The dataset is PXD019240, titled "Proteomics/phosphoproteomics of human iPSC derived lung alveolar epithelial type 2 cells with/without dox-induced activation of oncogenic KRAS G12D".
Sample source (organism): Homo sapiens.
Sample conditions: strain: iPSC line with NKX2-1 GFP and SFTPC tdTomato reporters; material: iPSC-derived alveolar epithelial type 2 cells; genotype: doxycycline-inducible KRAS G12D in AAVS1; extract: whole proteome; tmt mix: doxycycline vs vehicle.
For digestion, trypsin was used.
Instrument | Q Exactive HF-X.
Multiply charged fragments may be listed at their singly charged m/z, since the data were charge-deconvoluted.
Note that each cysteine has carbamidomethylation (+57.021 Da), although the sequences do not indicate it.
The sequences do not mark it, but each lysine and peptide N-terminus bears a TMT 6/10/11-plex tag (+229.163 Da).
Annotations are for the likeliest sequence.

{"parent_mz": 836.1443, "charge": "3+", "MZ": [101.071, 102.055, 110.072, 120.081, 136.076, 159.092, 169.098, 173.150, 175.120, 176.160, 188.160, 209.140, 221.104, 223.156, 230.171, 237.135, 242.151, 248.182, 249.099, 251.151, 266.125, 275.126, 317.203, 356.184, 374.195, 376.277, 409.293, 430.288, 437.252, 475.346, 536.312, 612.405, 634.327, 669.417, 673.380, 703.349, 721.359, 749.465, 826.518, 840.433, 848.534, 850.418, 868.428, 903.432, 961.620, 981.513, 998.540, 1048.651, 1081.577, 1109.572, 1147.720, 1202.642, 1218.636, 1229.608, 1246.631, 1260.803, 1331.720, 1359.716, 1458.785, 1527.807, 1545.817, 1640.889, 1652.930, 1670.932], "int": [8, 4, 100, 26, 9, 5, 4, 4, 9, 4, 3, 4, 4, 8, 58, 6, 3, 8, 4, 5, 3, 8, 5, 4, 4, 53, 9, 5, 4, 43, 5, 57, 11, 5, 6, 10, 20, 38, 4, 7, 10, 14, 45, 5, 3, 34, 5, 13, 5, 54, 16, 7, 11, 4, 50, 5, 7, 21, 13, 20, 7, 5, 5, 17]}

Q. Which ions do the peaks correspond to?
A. 376.28 -> y1 +K | 475.35 -> y2 +V | 612.41 -> y3 +H | 749.47 -> y4 +H | 848.53 -> y5 +V | 961.62 -> y6 +L | 1048.65 -> y7 +S | 1147.72 -> y8 +V | 1260.80 -> y9 +I | 317.20 -> b1 +S | 634.33 -> b4 +TSE | 721.36 -> b5 +S | 868.43 -> b6 +F | 981.51 -> b7 +I | 1109.57 -> b8 +Q | 1246.63 -> b9 +H | 1359.72 -> b10 +I | 1458.79 -> b11 +V | 1545.82 -> b12 +S | 703.35 -> b5-H2O | 850.42 -> b6-H2O | 1229.61 -> b9-NH3 | 1527.81 -> b12-H2O | 1640.89 -> b13-H2O | 840.43 -> a6 | 1081.58 -> a8 | 1218.64 -> a9 | 1331.72 -> a10 | 209.14 -> VH-CO internal | 223.16 -> HI-CO internal | 237.14 -> VH internal | 242.15 -> IQ internal | 251.15 -> HI internal | 266.13 -> QH internal | 275.13 -> HH internal | 374.20 -> VHH internal | 437.25 -> HIVS internal | 101.07 -> imm(Q) | 102.06 -> imm(E) | 110.07 -> imm(H) | 120.08 -> imm(F) | 230.17 -> cleaved tag

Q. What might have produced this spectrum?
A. STSESFIQHIVSLVHHVK
How sure: 0.99